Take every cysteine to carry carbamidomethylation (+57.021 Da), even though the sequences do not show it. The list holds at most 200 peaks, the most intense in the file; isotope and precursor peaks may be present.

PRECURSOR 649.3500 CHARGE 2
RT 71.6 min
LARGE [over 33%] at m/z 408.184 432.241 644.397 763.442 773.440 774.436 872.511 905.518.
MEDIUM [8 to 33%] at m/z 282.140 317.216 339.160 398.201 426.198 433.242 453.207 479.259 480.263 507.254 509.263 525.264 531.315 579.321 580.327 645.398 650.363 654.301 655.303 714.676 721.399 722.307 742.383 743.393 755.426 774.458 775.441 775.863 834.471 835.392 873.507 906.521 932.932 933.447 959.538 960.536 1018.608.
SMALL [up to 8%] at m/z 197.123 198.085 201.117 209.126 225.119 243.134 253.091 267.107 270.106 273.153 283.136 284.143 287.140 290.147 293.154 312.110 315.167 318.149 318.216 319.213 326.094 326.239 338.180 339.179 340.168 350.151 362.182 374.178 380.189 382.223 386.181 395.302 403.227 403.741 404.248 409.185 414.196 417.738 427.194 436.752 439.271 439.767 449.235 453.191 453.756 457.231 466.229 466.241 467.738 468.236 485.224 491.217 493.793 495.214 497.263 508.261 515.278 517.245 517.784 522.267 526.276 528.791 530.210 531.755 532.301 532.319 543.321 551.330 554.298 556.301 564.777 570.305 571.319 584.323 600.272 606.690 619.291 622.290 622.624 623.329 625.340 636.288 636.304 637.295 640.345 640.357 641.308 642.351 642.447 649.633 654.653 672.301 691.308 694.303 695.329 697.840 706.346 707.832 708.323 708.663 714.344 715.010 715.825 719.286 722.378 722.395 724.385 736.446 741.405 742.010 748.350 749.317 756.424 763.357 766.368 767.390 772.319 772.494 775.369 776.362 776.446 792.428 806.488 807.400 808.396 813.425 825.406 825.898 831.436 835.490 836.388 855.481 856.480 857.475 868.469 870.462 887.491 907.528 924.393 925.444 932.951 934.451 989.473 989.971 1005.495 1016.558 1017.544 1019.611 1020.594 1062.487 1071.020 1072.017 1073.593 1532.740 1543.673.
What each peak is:
317.216 y3
432.241 y4
531.315 y5
644.397 y6
773.440 y7
872.511 y8
436.752 y8^2+
959.538 y9
1016.558 y10
1073.593 y11
225.119 b2
282.140 b3
339.160 b4
426.198 b5
525.264 b6
654.301 b7
767.390 b8
755.426 y7-18
855.481 y8-17
528.791 y11-17^2+
408.184 b5-18
507.254 b6-18
636.288 b7-18
398.201 a5
640.345 prec-18^2+
243.134 internal-EL
315.167 internal-LGGS
409.185 b5-18 isotope
433.242 y4 isotope
508.261 b6-18 isotope
532.319 y5 isotope
637.295 b7-18 isotope
645.398 y6 isotope
655.303 b7 isotope
756.424 y7-18 isotope
856.480 y8-17 isotope
873.507 y8 isotope
960.536 y9 isotope
Best hit: [Gln->pyro-Glu]-QLGGSVELVDIGK (very strong, 99%)
Chemical formula: C57H96N14O20
Calculated mass: 1296.6925 Da
Precursor error: -5.5 ppm
Matched intensity: 39%
Backbone bonds with an ion: 9 of 12
Species: Homo sapiens
Observed mass: 1296.685 Da

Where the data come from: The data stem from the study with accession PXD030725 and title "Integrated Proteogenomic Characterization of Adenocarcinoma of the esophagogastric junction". Species sampled: Homo sapiens. Conditions of this sample: material: esophagogastric junction tissue. Digestion was done with trypsin. Instrument: autoflex.